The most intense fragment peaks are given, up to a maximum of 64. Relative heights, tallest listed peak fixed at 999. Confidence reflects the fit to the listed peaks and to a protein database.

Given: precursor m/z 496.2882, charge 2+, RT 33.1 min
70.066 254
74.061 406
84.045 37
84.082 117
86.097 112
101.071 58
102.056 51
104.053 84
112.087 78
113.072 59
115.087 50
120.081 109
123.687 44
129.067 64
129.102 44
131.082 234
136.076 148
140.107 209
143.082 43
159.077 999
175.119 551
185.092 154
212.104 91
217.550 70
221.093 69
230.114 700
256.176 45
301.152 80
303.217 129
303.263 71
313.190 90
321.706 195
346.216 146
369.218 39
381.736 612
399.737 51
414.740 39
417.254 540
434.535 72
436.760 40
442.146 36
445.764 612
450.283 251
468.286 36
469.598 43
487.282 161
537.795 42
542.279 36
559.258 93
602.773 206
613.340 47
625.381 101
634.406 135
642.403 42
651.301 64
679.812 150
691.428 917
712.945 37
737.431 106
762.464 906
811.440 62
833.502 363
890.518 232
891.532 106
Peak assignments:
mz,ion
175.119,y1 +R
303.217,y2 +K
450.283,y3 +F
634.406,y4 +K[+56.0262]
691.428,y5 +G
346.216,y5²⁺
762.464,y6 +A
381.736,y6²⁺
833.502,y7 +A
417.254,y7²⁺
890.518,y8 +G
445.764,y8²⁺
159.077,b2 +TG
230.114,b3 +A
301.152,b4 +A
212.104,b3-H2O
74.061,a1
131.082,a2
487.282,prec-H2O²⁺
101.071,GA-CO internal
115.087,AA-CO internal
129.067,GA internal
143.082,AA internal
313.190,AGK[+56.0262] internal
84.082,immonium K-NH3
112.087,immonium R-NH3
120.081,immonium F
Leading candidate: TGAAGK[+56.0262]FKR (90%)
Elemental formula: C44H74N14O12
Precursor mass error: +0.8 ppm
Matched intensity: 74%
Bonds covered: 8 of 8
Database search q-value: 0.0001
Protein: Flap endonuclease 1 (FEN1, P39748)
Residues: 370-378
Protein's organism: Homo sapiens
Measured neutral mass: 990.562 Da
Order not fixed by the main ion series: none

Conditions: Sample organism: Homo sapiens. Experimental condition: strain: U2OS; material: cells (histone gel bands from total extract). The digestion used trypsin. Recorded with HCD fragmentation (instrument: Q Exactive HF).